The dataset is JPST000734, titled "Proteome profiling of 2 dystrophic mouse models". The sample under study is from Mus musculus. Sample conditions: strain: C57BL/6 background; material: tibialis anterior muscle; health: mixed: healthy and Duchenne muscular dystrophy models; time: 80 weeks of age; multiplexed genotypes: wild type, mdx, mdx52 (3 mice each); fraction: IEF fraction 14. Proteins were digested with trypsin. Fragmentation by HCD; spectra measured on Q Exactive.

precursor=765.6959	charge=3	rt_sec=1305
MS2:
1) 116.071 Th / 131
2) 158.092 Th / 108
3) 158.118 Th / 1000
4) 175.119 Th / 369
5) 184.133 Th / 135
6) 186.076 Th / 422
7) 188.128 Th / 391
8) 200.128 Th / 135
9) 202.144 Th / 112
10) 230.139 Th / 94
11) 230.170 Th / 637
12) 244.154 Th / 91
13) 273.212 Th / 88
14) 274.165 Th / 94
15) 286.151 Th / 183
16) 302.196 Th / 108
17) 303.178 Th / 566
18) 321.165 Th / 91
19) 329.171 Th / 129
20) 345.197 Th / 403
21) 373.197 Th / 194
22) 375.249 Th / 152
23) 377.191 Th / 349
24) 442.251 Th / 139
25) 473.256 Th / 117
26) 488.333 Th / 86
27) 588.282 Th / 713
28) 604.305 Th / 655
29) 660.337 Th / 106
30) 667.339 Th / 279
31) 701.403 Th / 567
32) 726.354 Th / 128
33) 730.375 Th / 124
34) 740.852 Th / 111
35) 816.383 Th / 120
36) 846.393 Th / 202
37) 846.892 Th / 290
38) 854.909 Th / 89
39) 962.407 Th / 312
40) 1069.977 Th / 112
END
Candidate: (+229.16)-DQDVC(+57.02)DK(+229.16)C(+57.02)PDATEQR - very strong, 99%
Modified residues: a TMT 6/10/11-plex tag on the N-terminus, carbamidomethylation on C5, a TMT 6/10/11-plex tag on K7 and carbamidomethylation on C8 | Matched intensity: 51% | Bond coverage: 9 of 14 | Protein match: Putative pre-mRNA-splicing factor ATP-dependent RNA helicase DHX32 (Dhx32, Q8BZS9) | Location: 726-740
Annotation: [(175.119, "y1"), (303.178, "y2"), (604.305, "y5"), (816.383, "y7"), (667.339, "y9^2"), (345.197, "b1"), (473.256, "b2"), (588.282, "b3"), (962.407, "b6"), (660.337, "b7^2"), (846.393, "b10^2"), (158.092, "y1-NH3"), (286.151, "y2-NH3"), (730.375, "int. DK(+229.16)C(+57.02)P"), (230.170, "cleaved tag"), (846.892, "b10^2 13C")]